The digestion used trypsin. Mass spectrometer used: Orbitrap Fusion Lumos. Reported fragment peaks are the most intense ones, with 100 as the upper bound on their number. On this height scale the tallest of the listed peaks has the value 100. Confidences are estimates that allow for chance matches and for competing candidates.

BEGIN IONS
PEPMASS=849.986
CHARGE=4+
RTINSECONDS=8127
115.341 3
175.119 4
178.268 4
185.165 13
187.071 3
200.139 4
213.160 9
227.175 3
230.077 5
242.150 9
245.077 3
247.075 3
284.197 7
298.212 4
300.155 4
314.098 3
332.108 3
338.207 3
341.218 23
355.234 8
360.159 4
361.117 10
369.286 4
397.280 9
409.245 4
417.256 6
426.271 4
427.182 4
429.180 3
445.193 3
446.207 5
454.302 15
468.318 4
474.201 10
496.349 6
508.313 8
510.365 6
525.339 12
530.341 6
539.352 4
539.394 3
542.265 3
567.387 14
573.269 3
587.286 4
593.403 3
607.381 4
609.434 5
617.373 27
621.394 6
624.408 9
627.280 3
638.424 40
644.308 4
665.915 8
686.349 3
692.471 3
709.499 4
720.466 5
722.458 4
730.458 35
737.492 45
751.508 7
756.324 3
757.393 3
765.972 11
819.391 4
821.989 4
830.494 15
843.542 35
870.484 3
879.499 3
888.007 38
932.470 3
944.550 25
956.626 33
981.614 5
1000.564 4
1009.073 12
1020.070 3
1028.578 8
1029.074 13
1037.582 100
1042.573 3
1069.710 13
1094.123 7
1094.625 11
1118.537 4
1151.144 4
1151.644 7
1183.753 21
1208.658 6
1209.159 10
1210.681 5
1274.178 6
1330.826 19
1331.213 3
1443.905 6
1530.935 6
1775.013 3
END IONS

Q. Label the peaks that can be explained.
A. 175.119 [y(1)] | 185.165 [a(2)] | 187.071 [int. GE] | 213.160 [b(2)] | 227.175 [int. LL] | 230.077 [int. DN] | 242.150 [int. LQ] | 245.077 [int. DE] | 247.075 [int. MD] | 284.197 [int. LAV] | 298.212 [int. LLA] | 300.155 [int. IGE] | 314.098 [int. DES-H2O] | 332.108 [int. DES] | 341.218 [b(3)] | 355.234 [int. LQL] | 360.159 [int. IMD] | 361.117 [int. MDN] | 397.280 [int. LLAV] | 417.256 [y(3)] | 426.271 [int. QLLA] | 445.193 [int. IDES] | 454.302 [b(4)] | 468.318 [int. LQLL] | 474.201 [int. IMDN] | 530.341 [y(4)] | 539.394 [a(5)] | 567.387 [b(5)] | 617.373 [y(5)] | 621.394 [b(6)-NH3] | 638.424 [b(6)] | 665.915 [y(11)(2+)] | 709.499 [a(7)] | 720.466 [b(7)-NH3] | 722.458 [y(12)(2+)] | 730.458 [y(6)] | 737.492 [b(7)] | 765.972 [y(13)(2+)] | 830.494 [y(14)(2+)] | 843.542 [y(7)] | 879.499 [y(15)-NH3(2+)] | 888.007 [y(15)(2+)] | 944.550 [y(16)(2+)] | 956.626 [y(8)] | 981.614 [b(9)] | 1000.564 [y(17)-NH3(2+)] | 1009.073 [y(17)(2+)] | 1028.578 [y(18)-H2O(2+)] | 1029.074 [y(18)-NH3(2+)] | 1037.582 [y(18)(2+)] | 1069.710 [y(9)] | 1094.123 [y(19)(2+)] | 1094.625 [y(19)(2+) isotope] | 1151.144 [y(20)(2+)] | 1151.644 [y(20)(2+) isotope] | 1183.753 [y(10)] | 1208.658 [y(21)(2+)] | 1209.159 [y(21)(2+) isotope] | 1210.681 [b(11)] | 1274.178 [y(22)(2+)] | 1330.826 [y(11)] | 1443.905 [y(12)] | 1530.935 [y(13)] | 1775.013 [y(15)]

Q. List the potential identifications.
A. VLQLLAVIMDNIGEIDESLFNLLILSLNKR
Confidence in the match: 0.99

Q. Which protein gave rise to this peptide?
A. Condensin complex subunit 3 (YCG1, Q06680), residues 137 to 166.

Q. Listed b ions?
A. b2, b3, b4, b5, b6, b7, b9 and b11.

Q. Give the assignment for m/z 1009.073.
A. m/z 1009.073 = y(17)(2+); the last 17 residues (EIDESLFNLLILSLNKR), charge 2+.

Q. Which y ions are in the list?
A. y1, y3, y4, y5, y6, y7, y8, y9, y10, y11, y12, y13, y14, y15, y16, y17, y18, y19, y20, y21 and y22.